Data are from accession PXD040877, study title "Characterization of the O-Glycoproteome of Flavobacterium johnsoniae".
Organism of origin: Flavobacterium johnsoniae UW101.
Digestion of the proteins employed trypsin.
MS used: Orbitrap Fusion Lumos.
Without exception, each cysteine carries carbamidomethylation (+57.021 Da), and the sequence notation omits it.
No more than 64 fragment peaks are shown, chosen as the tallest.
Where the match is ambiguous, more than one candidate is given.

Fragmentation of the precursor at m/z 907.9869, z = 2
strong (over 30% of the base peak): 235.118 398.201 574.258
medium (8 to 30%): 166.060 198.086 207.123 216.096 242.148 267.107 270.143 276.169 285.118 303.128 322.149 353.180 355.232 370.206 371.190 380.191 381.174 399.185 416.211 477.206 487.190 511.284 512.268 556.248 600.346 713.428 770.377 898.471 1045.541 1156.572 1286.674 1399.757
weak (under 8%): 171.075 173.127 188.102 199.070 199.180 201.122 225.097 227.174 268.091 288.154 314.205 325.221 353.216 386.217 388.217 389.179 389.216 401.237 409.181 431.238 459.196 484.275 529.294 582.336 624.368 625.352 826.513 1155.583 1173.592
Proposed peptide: QSSIIIQFKPVPHSSF
Conf.: 99%
PTMs: none
Chemical formula: C85H131N21O23
Calculated mass: 1813.9727 Da
Precursor error: -7.4 ppm
Cleavages seen: 10 of 15
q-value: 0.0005
Protein match: Glucose-6-phosphate 1-dehydrogenase (zwf, A5FAH4)
Annotated peaks: 173.127 -> internal SI-CO, 188.102 -> a2+, 198.086 -> b2-H2O+, 199.070 -> b2-NH3+, 199.180 -> internal II-CO, 201.122 -> internal SI, 207.123 -> internal PH-CO, 216.096 -> b2+, 225.097 -> internal HS, 227.174 -> internal II, 235.118 -> internal PH, 242.148 -> internal IQ, 270.143 -> internal SSI-H2O, 276.169 -> internal FK, 285.118 -> b3-H2O+, 288.154 -> internal SSI, 303.128 -> b3+, 314.205 -> internal SII, 322.149 -> internal PHS, 325.221 -> internal KPV, 355.232 -> internal IIQ, 388.217 -> a4+, 389.216 -> internal IQF, 398.201 -> b4-H2O+, 399.185 -> b4-NH3+, 401.237 -> internal SSII, 409.181 -> internal PHSS, 416.211 -> b4+, 431.238 -> internal PVPH, 459.196 -> y4-H2O+, 477.206 -> y4+, 511.284 -> b5-H2O+, 512.268 -> b5-NH3+, 529.294 -> b5+, 556.248 -> y5-H2O+, 574.258 -> y5+, 624.368 -> b6-H2O+, 625.352 -> b6-NH3+, 770.377 -> y7+, 898.471 -> y8+, 1045.541 -> y9+, 1155.583 -> y10-H2O+, 1156.572 -> y10-NH3+, 1173.592 -> y10+, 1286.674 -> y11+, 1399.757 -> y12+